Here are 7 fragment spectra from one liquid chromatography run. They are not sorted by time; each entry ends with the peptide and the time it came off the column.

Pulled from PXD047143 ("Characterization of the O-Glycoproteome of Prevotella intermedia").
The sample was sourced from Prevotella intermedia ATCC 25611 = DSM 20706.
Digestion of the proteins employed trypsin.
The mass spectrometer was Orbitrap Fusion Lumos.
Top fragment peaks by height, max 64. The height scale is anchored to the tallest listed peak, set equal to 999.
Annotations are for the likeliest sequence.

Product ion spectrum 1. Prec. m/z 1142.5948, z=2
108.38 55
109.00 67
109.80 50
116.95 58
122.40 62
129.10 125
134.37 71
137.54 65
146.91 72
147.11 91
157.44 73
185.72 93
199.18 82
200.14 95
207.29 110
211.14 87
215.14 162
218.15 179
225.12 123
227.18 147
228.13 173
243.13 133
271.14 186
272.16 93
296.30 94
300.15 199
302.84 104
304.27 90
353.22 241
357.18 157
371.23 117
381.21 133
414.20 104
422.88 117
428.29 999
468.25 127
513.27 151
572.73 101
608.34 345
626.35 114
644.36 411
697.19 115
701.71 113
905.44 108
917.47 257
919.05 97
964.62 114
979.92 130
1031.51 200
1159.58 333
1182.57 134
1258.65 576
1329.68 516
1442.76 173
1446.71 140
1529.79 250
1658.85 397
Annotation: y1 +K (147.11), y2 +A (218.15), y4 +PL (428.29), y6 +SE (644.36), y8 +C(cam)I (917.47), y9 +N (1031.51), y10 +Q (1159.58), y11 +V (1258.65), y12 +A (1329.68), y13 +L (1442.76), y14 +S (1529.79), y15 +E (1658.85), b2 +EI (243.13), b3 +G (300.15), b5 +VN (513.27), b6 +L (626.35), y1-H2O (129.10), y2-H2O (200.14), b2-H2O (225.12), b4-H2O (381.21), b6-H2O (608.34), a2 (215.14), a3 (272.16), internal PL (211.14), internal NL (228.13), internal GVN (271.14), internal NLE (357.18), internal SLAV (371.23)
Rank 1: EIGVNLESLAVQNC(cam)ISEPLAK, 0.99
RT: 51.4 min

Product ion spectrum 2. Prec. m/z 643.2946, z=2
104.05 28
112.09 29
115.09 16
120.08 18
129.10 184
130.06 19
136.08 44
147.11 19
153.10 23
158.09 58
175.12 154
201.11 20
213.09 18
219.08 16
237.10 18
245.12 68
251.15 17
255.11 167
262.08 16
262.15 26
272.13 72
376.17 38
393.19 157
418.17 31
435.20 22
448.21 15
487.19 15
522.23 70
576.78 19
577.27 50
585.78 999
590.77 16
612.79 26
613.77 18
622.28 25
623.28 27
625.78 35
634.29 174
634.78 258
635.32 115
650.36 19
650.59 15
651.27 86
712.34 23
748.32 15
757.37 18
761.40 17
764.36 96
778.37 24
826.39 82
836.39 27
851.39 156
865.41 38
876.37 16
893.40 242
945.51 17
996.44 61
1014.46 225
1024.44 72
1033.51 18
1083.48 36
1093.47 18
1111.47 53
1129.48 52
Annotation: y1 +R (175.12), y2 +S (262.15), y3 +M (393.19), y5 +LE (635.32), y7 +SE (851.39), y8 +Y (1014.46), y9 2+ +R (585.78), b2 +DR (272.13), b3 +Y (435.20), b4 +S (522.23), b5 +E (651.27), b6 +L (764.36), b7 +E (893.40), b8 +M (1024.44), b9 +S (1111.47), y1-NH3 (158.09), y2-NH3 (245.12), y3-NH3 (376.17), y8-H2O (996.44), y9-H2O 2+ (576.78), y9-NH3 2+ (577.27), b2-NH3 (255.11), b3-NH3 (418.17), b7-NH3 (876.37), b9-H2O (1093.47), a5 (623.28), a7 (865.41), a9 (1083.48), precursor-H2O 2+ (634.29), precursor-NH3 2+ (634.78), internal MS (219.08), Imm-M (104.05), Imm-R-NH3 (112.09), Imm-Y (136.08)
Rank 1: DRYSELEMSR, 0.99
RT: 27.8 min

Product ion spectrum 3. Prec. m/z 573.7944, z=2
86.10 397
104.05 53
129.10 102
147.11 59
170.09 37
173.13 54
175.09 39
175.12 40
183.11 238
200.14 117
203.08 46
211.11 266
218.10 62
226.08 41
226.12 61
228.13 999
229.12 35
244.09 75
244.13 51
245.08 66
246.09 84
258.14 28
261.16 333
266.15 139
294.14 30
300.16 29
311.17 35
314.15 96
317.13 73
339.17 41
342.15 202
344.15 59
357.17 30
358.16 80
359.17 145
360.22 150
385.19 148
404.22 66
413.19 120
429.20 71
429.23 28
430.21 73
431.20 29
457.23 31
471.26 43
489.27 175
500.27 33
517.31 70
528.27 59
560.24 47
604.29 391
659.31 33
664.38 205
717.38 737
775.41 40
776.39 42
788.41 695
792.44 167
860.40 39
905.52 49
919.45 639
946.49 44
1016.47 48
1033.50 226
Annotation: y1 +K (147.11), y2 +N (261.16), y3 +V (360.22), y4 +E (489.27), y5 +D (604.29), y6 +L (717.38), y7 +A (788.41), y8 +M (919.45), y9 +N (1033.50), b2 +LN (228.13), b3 +M (359.17), b4 +A (430.21), y1-H2O (129.10), y2-NH3 (244.13), y4-H2O (471.26), y9-NH3 (1016.47), b2-NH3 (211.11), b3-NH3 (342.15), b4-NH3 (413.19), a2 (200.14), internal MA-CO (175.09), internal MA (203.08), internal NM-CO (218.10), internal LD (229.12), internal DE (245.08), internal NM (246.09), internal ALD (300.16), internal NMA (317.13), internal DEV (344.15), internal LDE (358.16), internal ALDE (429.20), internal MALD (431.20), internal LDEV (457.23), Imm-L/I (86.10), Imm-M (104.05)
Rank 1: LNMALDEVNK, 0.99
RT: 34.2 min

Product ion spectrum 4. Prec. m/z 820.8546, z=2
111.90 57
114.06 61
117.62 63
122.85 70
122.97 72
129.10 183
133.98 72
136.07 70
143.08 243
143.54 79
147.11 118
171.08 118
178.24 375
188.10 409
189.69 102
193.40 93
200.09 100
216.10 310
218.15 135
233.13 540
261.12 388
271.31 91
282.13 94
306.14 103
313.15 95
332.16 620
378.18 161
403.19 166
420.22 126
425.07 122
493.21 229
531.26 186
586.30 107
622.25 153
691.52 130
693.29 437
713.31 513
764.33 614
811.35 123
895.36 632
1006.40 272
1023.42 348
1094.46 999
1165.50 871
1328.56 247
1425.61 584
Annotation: y1 +K (147.11), y2 +A (218.15), y3 +C(cam) (378.18), y4 +D (493.21), y5 +E (622.25), y6 +A (693.29), y7 +A (764.33), y8 +M (895.36), y9 +Q (1023.42), y10 +A (1094.46), y11 +A (1165.50), y12 +Y (1328.56), y13 +P (1425.61), y13 2+ (713.31), b2 +NT (216.10), b3 +P (313.15), y1-H2O (129.10), y9-NH3 (1006.40), a2 (188.10), internal AA (143.08), internal PY-CO (233.13), internal PY (261.12), internal YAA (306.14), internal PYA (332.16), internal PYAA (403.19), internal PYAAQ (531.26), Imm-Y (136.07)
Rank 1: NTPYAAQMAAEDC(cam)AK, 0.99
RT: 29.5 min

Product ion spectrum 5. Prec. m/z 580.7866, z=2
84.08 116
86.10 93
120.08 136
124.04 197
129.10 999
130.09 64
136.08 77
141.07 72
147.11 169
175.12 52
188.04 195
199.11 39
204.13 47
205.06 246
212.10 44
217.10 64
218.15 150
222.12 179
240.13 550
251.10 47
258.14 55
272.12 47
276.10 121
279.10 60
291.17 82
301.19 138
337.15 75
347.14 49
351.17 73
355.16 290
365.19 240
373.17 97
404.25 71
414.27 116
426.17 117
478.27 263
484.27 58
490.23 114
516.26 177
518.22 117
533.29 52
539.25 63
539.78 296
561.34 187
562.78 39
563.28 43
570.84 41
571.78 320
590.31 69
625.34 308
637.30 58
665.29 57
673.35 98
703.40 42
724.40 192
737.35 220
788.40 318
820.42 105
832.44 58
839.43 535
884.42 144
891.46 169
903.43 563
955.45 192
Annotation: y1 +K (147.11), y2 +A (218.15), y3 +M(ox) (365.19), y4 +L (478.27), y5 +F (625.34), y6 +Y (788.40), y7 +D (903.43), y8 2+ +K (516.26), b2 +EK (258.14), b3 +D (373.17), y1-H2O (129.10), y1-NH3 (130.09), y3-CH4SO (301.19), y4-CH4SO (414.27), y5-CH4SO (561.34), y6-CH4SO (724.40), y7-CH4SO (839.43), y8-CH4SO 2+ (484.27), b2-H2O (240.13), b3-H2O (355.16), b4-H2O (518.22), b5-H2O (665.29), precursor-H2O 2+ (571.78), internal DY-CO (251.10), internal DY (279.10), internal DYF (426.17), internal DYFL (539.25), Imm-K-NH3 (84.08), Imm-L/I (86.10), Imm-F (120.08), Imm-Y (136.08)
Rank 1: EKDYFLM(ox)AK, 0.99
Probably mixed in: GM(ox)AFGM(ox)EIGSK, 2+, precursor 580.26. Ions: b2 (205.06), b3 (276.10), y3 (291.17), y4 (404.25), y5 (533.29), y7 (737.35), y8 (884.42), y9 (955.45)
RT: 27.4 min

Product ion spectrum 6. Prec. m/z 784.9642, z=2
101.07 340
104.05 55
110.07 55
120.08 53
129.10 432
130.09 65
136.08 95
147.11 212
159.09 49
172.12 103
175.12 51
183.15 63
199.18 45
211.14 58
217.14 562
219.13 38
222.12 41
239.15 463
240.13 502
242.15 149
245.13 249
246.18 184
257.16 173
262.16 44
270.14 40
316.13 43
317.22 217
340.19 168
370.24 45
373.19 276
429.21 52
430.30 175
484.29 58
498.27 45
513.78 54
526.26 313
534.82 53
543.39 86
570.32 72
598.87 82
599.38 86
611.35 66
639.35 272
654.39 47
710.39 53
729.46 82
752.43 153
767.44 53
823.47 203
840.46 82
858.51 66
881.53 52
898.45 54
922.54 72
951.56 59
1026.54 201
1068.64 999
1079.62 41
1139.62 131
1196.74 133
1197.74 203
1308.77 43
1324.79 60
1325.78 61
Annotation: y1 +K (147.11), y2 +V (246.18), y3 +A (317.22), y4 +I (430.30), y5 +I (543.39), y6 +W (729.46), y7 +E (858.51), y9 +PI (1068.64), y9 2+ (534.82), y10 +K (1196.74), y10 2+ (598.87), y11 +Q (1324.79), b2 +ML (245.13), b3 +Q (373.19), b7 (840.46), b8 +W (1026.54), b8 2+ (513.78), b9 +I (1139.62), b9 2+ (570.32), y1-H2O (129.10), y1-NH3 (130.09), y11-NH3 2+ (654.39), a2 (217.14), internal PI-CO (183.15), internal PI (211.14), internal LQ (242.15), internal QK (257.16), internal EW (316.13), internal PIE (340.19), internal LQK (370.24), internal IEW (429.21), internal WIIA (484.29), internal PIEW (526.26), internal PIEWI (639.35), internal PIEWII (752.43), Imm-Q (101.07), Imm-M (104.05), Imm-W (159.09), y10 2+ 13C (599.38), y11 13C (1325.78)
Rank 1: MLQKPIEWIIAVK, 0.99
RT: 45.2 min

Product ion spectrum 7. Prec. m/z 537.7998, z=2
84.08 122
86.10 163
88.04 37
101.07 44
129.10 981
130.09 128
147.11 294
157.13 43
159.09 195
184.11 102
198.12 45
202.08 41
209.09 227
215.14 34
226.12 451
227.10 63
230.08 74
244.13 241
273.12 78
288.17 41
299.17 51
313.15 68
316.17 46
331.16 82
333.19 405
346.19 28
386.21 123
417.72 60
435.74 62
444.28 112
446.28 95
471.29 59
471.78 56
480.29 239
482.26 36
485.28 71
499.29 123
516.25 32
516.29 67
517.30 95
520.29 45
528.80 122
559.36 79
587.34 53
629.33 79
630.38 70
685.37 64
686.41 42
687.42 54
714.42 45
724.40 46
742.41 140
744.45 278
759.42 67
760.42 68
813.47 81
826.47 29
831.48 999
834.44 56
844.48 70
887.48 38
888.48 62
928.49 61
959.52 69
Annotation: y1 +K (147.11), y2 +W (333.19), y3 +L (446.28), y4 +L (559.36), y5 +Q (687.42), y6 +G (744.45), y7 +S (831.48), y8 2+ +K (480.29), b2 +DK (244.13), b3 +S (331.16), b5 +GQ (516.25), b6 +L (629.33), b7 +L (742.41), b8 +W (928.49), y1-H2O (129.10), y1-NH3 (130.09), y2-NH3 (316.17), y7-H2O (813.47), y8-NH3 2+ (471.78), b2-H2O (226.12), b2-NH3 (227.10), b3-H2O (313.15), b7-H2O (724.40), a1 (88.04), a7 (714.42), precursor-H2O 2+ (528.80), internal SGQ (273.12), internal GQL (299.17), internal SGQL (386.21), Imm-K-NH3 (84.08), Imm-L/I (86.10), Imm-Q (101.07), Imm-W (159.09)
Rank 1: DKSGQLLWK, 0.99
RT: 29.5 min